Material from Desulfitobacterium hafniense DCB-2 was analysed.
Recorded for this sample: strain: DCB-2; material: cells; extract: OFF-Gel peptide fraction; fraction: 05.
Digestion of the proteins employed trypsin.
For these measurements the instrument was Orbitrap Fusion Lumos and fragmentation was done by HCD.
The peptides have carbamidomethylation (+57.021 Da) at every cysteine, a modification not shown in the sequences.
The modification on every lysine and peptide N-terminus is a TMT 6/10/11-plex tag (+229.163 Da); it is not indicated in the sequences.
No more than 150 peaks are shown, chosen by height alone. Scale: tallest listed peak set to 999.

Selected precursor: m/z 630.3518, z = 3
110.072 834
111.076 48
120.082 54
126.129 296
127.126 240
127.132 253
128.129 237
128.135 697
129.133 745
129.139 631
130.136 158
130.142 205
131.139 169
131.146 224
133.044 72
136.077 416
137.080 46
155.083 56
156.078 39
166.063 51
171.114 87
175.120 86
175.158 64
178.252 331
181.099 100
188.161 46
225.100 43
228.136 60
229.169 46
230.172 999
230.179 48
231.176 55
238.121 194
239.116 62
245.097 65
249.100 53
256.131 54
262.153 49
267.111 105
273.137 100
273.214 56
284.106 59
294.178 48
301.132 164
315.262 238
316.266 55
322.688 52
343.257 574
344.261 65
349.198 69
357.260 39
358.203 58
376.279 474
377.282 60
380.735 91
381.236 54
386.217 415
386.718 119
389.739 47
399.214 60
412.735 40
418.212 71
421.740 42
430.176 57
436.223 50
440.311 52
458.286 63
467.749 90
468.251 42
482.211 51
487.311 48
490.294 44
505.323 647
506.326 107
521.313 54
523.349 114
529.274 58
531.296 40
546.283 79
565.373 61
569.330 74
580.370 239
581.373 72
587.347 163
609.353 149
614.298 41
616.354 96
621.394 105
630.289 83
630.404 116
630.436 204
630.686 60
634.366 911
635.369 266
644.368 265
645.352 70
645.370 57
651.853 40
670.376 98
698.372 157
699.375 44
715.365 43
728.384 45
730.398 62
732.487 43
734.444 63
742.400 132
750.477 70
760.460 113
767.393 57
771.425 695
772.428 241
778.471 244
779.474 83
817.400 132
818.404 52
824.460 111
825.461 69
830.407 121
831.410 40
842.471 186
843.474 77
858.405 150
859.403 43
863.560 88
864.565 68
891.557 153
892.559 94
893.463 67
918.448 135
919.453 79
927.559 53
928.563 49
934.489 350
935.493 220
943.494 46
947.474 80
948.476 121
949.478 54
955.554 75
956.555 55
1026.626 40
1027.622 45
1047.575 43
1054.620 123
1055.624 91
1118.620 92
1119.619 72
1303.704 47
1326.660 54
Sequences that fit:
- LPM(+15.99)GPTIYHEEK [high, 99%]
Modifications: oxidation on M3 | Chemical formula: C80[13C]8H139N17[15N]2O24S | Monoisotopic mass: 1888.0170 Da | Error: +8.8 ppm | Bonds covered: 10 of 11 | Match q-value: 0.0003 | Protein match: Oligopeptide/dipeptide ABC transporter, ATPase subunit (Dhaf_0338, B8G1N2) | Species: Desulfitobacterium hafniense | Order not fixed by the main ion series: P5-T6
Annotation:
110.072,Imm-H
111.076,Imm-H isotope
126.129,reporter ion
127.126,reporter ion
127.132,reporter ion
128.129,reporter ion
128.135,reporter ion
129.133,reporter ion
129.139,reporter ion
130.136,reporter ion
130.142,reporter ion
131.139,reporter ion
131.146,reporter ion
136.077,Imm-Y
137.080,Imm-Y isotope
155.083,internal GP
230.172,cleaved tag
231.176,cleaved tag isotope
238.121,internal GPT-H2O
239.116,internal HE-CO
245.097,internal PM(+15.99)
249.100,internal HE-H2O
256.131,internal GPT
267.111,internal HE
273.137,internal YH-CO
301.132,internal YH
315.262,a1
316.266,a1 isotope
343.257,b1
344.261,b1 isotope
376.279,y1
377.282,y1 isotope
386.217,y4++
386.718,y4++ isotope
430.176,internal YHE
440.311,b2
467.749,y5++
468.251,y5++ isotope
487.311,y2-H2O
505.323,y2
506.326,y2 isotope
523.349,b3-CH4SO
580.370,b4-CH4SO
581.373,b4-CH4SO isotope
587.347,b3
616.354,y3-H2O
634.366,y3
635.369,y3 isotope
644.368,b4
645.370,b4 isotope
651.853,y9++
771.425,y4
772.428,y4 isotope
778.471,b6-CH4SO
779.474,b6-CH4SO isotope
824.460,b6-H2O
825.461,b6-H2O isotope
842.471,b6
843.474,b6 isotope
891.557,b7-CH4SO
892.559,b7-CH4SO isotope
927.559,a7
928.563,a7 isotope
934.489,y5
935.493,y5 isotope
955.554,b7
956.555,b7 isotope
1047.575,y6
1054.620,b8-CH4SO
1055.624,b8-CH4SO isotope
1118.620,b8
1119.619,b8 isotope